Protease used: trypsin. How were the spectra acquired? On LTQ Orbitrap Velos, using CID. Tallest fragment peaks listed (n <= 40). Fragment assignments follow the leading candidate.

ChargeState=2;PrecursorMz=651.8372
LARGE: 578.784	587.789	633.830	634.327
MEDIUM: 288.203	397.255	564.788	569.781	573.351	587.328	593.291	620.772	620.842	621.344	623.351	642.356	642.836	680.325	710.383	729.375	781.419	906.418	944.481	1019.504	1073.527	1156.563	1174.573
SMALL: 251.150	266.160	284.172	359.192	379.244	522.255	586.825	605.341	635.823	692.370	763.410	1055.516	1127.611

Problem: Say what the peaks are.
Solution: 284.172 y2 | 397.255 y3 | 623.351 y5 | 710.383 y6 | 781.419 y7 | 944.481 y8 | 1073.527 y9 | 1174.573 y10 | 587.789 y10²⁺ | 359.192 b3 | 522.255 b4 | 593.291 b5 | 680.325 b6 | 906.418 b8 | 1019.504 b9 | 1156.563 b10 | 578.784 b10²⁺ | 266.160 y2-H2O | 379.244 y3-H2O | 605.341 y5-H2O | 692.370 y6-H2O | 763.410 y7-H2O | 1055.516 y9-H2O | 569.781 b10-H2O²⁺ | 642.836 prec-H2O²⁺ | 251.150 internal LH

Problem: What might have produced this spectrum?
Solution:
1. KTEYASPELHK (prob. 99%)

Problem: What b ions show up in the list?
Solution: b3, b4, b5, b6, b8, b9 and b10.